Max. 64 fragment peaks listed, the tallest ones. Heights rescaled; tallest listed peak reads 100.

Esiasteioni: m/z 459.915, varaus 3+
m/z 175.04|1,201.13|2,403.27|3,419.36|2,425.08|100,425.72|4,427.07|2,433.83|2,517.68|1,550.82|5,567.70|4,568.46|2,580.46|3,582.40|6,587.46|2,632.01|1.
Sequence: DVVILVDVSGSM(ox)K
Chance of being right: 0.90
Also possible: none
Mods: oxidation on M12; Formula: C59H104N14O21S; Monoisotopic mass: 1376.7221 Da; Share of listed intensity explained: 4%; Bond coverage: 1 of 12; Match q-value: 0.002; Neutral mass: 1376.723 Da
Peak labels:
m/z 175.04|1 [?],201.13|2 [?],403.27|3 [?],419.36|2 [?],425.08|100 [?],425.72|4 [?],427.07|2 [?],433.83|2 [?],517.68|1 [?],550.82|5 [?],567.70|4 [?],568.46|2 [?],580.46|3 [?],582.40|6 [y11^2+],587.46|2 [?],632.01|1 [?].

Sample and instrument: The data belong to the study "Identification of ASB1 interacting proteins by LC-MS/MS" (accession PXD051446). Sample species: Mus musculus. Sample details: material: testis; treatment: anti-ASB1 immunoprecipitation; extract: immunoprecipitate, in-gel tryptic digest. The protein sample was treated with trypsin for digestion. Instrument: LTQ Orbitrap Velos. Fragment tolerance: 0.5 m/z.